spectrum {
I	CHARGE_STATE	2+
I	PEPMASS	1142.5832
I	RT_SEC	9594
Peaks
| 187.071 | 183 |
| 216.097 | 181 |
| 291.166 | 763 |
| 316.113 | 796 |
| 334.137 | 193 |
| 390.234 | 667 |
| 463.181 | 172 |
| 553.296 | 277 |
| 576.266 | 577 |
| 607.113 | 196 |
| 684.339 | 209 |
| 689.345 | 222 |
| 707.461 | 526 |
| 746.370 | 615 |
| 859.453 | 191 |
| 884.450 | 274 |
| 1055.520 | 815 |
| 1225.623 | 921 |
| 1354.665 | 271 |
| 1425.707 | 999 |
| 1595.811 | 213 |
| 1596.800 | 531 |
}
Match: ADEIFLGIAEGIGNTVMYVGSK (0.55) or ADEIFLGIAEGLGNTVMYVGSK (0.40)
The sequence fits with Ile and with Leu.
Measured neutral mass: 2283.152 Da
Peak annotations (first sequence): y14+ 1425.71, y12+ 1225.62, y10+ 1055.52, b3+ 316.11, y3+ 291.17, y4+ 390.23, b7+ 746.37, b5+ 576.27, y5+ 553.30, y8+ 884.45, y13+ 1354.67, b6+ 689.35, y16+ 1595.81, y6+ 684.34, b8+ 859.45, b2+ 187.07, NT internal 216.10

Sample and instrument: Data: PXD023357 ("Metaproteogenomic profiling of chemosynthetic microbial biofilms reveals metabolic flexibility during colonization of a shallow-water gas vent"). The sample: organism: microbial mat metagenome (Epsilon- and Gammaproteobacteria); material: filamentous microbial biofilm; setting: shallow-water marine gas vent, about 3 m depth; extract: total protein, Laemmli buffer and urea, in-gel trypsin digest; method: label-free nanoLC-MS/MS, C18, Q Exactive HF, data-dependent acquisition. The enzyme used for digestion was trypsin.